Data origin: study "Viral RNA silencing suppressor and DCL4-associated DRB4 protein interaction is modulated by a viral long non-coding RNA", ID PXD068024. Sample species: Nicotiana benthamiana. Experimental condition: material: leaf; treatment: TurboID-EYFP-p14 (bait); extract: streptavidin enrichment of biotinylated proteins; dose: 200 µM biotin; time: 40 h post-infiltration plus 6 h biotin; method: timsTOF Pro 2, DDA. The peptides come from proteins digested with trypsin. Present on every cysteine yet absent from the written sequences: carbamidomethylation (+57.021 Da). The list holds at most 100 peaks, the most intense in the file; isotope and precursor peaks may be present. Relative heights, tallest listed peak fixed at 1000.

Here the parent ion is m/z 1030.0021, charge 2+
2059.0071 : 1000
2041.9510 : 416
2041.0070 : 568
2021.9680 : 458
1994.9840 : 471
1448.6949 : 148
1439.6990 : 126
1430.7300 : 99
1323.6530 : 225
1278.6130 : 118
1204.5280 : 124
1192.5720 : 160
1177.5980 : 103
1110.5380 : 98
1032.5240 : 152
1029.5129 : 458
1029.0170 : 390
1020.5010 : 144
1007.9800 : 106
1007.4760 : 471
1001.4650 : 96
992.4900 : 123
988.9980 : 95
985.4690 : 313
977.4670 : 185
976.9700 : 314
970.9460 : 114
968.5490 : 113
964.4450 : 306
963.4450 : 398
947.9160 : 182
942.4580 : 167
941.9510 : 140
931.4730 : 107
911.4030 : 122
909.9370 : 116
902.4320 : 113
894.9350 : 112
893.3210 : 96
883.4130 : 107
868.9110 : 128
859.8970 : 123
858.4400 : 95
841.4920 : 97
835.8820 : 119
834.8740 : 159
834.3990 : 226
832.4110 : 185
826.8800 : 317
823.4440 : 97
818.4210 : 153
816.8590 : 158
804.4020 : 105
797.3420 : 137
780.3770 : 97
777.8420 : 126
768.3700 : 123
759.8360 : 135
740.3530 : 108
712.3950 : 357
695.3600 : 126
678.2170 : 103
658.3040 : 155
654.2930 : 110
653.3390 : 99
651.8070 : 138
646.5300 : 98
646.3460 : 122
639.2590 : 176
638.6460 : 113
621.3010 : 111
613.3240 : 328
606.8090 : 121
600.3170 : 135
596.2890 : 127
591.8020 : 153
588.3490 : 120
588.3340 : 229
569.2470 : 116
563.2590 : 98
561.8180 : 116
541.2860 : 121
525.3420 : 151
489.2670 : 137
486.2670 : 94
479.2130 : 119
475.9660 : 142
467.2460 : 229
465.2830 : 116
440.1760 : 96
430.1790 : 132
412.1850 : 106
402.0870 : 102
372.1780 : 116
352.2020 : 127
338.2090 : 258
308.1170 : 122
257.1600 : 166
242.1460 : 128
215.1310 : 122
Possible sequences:
- (pyro)-QLIEEVANM(ox)TVDEVDVQK: 0.90
Mods: cyclisation to pyroglutamate on the N-terminus and oxidation on M9; Molecular formula: C87H143N21O34S; Matched intensity: 10%; Bond coverage: 9 of 17; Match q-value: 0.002; Observed mass: 2057.990 Da; Stretches of unproven order: Q1-I3, A7-M9, D12-E13, D15-K18
Fragment matches: y4 489.2670; y5 588.3340; y7 832.4110; y8 931.4730; y9 1032.5240; b3 338.2090; b4 467.2460; b5 596.2890; b6 695.3600; y2-H2O 257.1600; b12-CH4SO 1278.6130